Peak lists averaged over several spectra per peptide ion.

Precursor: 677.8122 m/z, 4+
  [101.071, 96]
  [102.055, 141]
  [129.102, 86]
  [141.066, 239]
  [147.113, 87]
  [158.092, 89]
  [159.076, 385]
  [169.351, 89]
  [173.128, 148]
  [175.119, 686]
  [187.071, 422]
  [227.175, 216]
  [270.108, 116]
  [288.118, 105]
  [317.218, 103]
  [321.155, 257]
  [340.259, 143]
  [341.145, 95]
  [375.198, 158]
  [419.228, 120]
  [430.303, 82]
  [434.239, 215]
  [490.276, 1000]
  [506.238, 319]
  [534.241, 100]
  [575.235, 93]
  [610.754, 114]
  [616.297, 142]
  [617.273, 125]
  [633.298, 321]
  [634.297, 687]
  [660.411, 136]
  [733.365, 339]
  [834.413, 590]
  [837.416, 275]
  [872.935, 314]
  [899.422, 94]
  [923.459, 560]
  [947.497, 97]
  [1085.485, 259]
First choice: HGGHGM(ox)WQQN(deam)AAPLTSEQQTAWQK
Match probability: 55%
Fragment assignments: 837.416 (y(15)++) | 616.297 (y(5)-NH3) | 102.055 (imm. E) | 288.118 (b(6)-H2O++) | 101.071 (imm. Q) | 575.235 (b(6)-H2O) | 147.113 (y(1)) | 129.102 (y(1)-H2O)

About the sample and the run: The sample originates from Escherichia coli. These are HCD spectra.